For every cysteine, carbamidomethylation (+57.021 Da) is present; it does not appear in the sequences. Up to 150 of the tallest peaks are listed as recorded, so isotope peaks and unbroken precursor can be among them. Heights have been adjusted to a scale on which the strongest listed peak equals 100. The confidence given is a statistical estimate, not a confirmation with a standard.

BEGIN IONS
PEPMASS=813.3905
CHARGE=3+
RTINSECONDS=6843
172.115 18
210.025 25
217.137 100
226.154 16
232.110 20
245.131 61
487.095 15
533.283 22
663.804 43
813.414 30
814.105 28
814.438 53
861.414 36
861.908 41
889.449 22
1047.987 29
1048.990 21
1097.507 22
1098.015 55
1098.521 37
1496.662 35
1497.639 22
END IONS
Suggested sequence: MIVCVNPKAEDYEENLQVMR [0.90]
PTMs: only the fixed ones; Explained intensity: 58%; From protein: Kinesin-like protein KIF23 (KIF23, Q02241); Position in protein: 409-428; Species: Homo sapiens; Stretches of unproven order: M1-I2, C4-N6, P7-K8, A9-E13, E14-L16, Q17-R20
Marked peaks: a2 217.137, int PK 226.154, b2 245.131, y4 533.283, y14^2+ 861.414, y7 889.449, y17^2+ 1047.987, y18^2+ 1097.507, y18^2+ 13C 1098.015, y18^2+ 13C2 1098.521, y12 1496.662

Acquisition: Organisms in this study: Homo sapiens and Mus musculus. Proteins were cut into peptides with trypsin. Analysis was carried out on Q Exactive.